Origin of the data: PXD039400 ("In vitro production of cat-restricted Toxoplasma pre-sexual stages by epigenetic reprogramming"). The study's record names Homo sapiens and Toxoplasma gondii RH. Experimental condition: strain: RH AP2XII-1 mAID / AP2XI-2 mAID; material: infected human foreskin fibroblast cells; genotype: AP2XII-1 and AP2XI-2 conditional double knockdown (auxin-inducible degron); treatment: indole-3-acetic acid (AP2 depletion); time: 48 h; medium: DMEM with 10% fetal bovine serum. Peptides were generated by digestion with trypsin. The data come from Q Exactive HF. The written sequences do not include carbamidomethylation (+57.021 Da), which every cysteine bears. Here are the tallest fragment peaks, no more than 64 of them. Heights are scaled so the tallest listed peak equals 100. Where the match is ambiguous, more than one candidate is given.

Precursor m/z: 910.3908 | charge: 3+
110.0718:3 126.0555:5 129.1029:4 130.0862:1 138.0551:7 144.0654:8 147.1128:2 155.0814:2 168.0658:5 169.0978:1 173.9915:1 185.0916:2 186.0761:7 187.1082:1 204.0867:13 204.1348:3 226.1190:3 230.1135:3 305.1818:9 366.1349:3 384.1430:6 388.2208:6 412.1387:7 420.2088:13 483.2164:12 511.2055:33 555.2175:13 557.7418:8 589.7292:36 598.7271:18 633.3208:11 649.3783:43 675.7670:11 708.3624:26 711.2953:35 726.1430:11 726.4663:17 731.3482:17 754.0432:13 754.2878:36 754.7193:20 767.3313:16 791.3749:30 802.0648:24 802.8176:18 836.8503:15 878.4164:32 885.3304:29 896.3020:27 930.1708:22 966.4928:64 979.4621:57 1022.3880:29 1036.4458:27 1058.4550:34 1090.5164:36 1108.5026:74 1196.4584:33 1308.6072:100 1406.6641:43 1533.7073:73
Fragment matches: 147.1128 is y1 +K, 204.1348 is y2 +G, 305.1818 is y3 +T, 420.2088 is y4 +D, 633.3208 is y6 +NV, 791.3749 is y8 +GT, 878.4164 is y9 +S, 979.4621 is y10 +T, 1108.5026 is y11 +E, 1308.6072 is y13 +AE, 1533.7073 is y16 +PGA, 412.1387 is b4, 511.2055 is b5 +V, 754.2878 is b7 +QD, 885.3304 is b8 +M, 1022.3880 is b9 +H, 555.2175 is b10++ +S, 1196.4584 is b11 +S, 598.7271 is b11++, 675.7670 is b13++ +PG, 711.2953 is b14++ +A, 129.1029 is y1-H2O, 130.0862 is y1-NH3, 187.1082 is y2-NH3, 1090.5164 is y11-H2O, 589.7292 is b11-H2O++, 802.8176 is b16-NH3++, 384.1430 is a4, 155.0814 is PG internal, 185.0916 is SP internal, 226.1190 is PGA internal, 110.0718 is Imm-H
Suggested sequence: GCGHVQDMHSSPGAAEETSGTNVDTGK
Confidence: 0.99
Molecular formula: C107H169N35O45S2
Calculated monoisotopic mass: 2728.1453 Da
Cleavages seen: 18 of 26
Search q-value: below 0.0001
Protein match: Tsp1 domain TSP12 (Precursor),related protein (TGRH88_010100, A0A7J6KB72)
Location: 1149-1175
Organism: Toxoplasma gondii
Observed mass: 2728.151 Da
Stretches of unproven order: G1-H4, Q6-D7, P12-G13, A15-E16, G20-T21, N22-V23